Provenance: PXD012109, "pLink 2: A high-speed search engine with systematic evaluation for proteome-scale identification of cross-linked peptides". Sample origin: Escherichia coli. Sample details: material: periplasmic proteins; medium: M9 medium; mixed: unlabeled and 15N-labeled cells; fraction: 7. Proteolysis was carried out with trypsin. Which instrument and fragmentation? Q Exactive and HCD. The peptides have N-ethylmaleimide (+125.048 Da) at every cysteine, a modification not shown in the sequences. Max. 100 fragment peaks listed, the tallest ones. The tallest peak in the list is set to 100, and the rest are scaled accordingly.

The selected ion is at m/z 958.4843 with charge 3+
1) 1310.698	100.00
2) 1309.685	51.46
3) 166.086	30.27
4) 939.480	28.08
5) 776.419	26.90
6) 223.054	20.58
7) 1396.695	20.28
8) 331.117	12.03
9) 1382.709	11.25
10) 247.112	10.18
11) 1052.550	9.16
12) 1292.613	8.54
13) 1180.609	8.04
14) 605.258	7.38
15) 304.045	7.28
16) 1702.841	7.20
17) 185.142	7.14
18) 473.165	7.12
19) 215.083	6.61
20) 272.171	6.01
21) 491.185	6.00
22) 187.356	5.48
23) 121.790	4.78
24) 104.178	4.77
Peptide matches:
#1 VM(ox)TAAVGWFGDTLLTNGAIYPQHAAPR [tentative]
Assigned peaks:
272.171: y2
776.419: y7
939.480: y8
1052.550: y9
1180.609: y11
247.112: b2